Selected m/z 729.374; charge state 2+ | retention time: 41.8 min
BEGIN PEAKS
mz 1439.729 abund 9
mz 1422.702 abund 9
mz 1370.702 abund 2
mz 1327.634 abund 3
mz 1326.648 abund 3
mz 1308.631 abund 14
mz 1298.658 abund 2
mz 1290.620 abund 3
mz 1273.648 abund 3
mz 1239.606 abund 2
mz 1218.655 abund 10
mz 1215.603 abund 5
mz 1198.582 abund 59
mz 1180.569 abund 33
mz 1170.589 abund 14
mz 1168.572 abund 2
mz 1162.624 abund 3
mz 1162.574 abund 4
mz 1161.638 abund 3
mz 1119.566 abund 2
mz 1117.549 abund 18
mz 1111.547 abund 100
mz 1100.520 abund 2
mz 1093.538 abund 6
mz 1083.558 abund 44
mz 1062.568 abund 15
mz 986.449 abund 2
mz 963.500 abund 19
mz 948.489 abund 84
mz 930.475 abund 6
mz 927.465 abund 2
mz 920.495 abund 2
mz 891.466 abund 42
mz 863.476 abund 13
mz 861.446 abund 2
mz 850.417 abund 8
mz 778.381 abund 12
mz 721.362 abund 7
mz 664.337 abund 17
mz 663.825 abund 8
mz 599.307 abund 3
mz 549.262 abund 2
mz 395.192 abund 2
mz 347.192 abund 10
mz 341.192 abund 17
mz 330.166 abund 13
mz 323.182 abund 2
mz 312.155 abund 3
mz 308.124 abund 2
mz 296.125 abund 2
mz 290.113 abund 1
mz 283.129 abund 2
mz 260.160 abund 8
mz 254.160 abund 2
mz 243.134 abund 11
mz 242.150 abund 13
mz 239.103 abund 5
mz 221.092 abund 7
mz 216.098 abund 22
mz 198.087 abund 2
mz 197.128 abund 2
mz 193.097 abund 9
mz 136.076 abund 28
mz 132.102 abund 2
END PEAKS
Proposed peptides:
* SPRPPEGGLGYSQL	very high, 99%
Mods: none
Elemental formula: C64H100N18O21
Calculated monoisotopic mass: 1456.7310 Da
Bonds covered: 11 of 13
Peak labels: 132.102 is y1+; 260.160 is y2+; 347.192 is y3+; 1117.549 is y11+; 1273.648 is y12+; 1370.702 is y13+; 341.192 is b3+; 664.337 is b6+; 721.362 is b7+; 778.381 is b8+; 891.466 is b9+; 948.489 is b10+; 1111.547 is b11+; 1198.582 is b12+; 1326.648 is b13+; 663.825 is b13++; 242.150 is y2-H2O+; 243.134 is y2-NH3+; 330.166 is y3-NH3+; 549.262 is y5-H2O+; 1100.520 is y11-NH3+; 323.182 is b3-H2O+; 930.475 is b10-H2O+; 1093.538 is b11-H2O+; 1180.569 is b12-H2O+; 1308.631 is b13-H2O+; 863.476 is a9+; 920.495 is a10+; 1083.558 is a11+; 1170.589 is a12+; 193.097 is internal GY-CO; 198.087 is internal SQ-H2O; 216.098 is internal SQ; 221.092 is internal GY; 254.160 is internal PR; 290.113 is internal GYS-H2O; 308.124 is internal GYS; 136.076 is imm. Y

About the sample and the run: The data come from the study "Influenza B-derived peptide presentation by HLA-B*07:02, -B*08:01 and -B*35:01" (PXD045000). Organism(s): Homo sapiens. No protease was used to prepare these peptides. Instrument for these spectra: Q Exactive.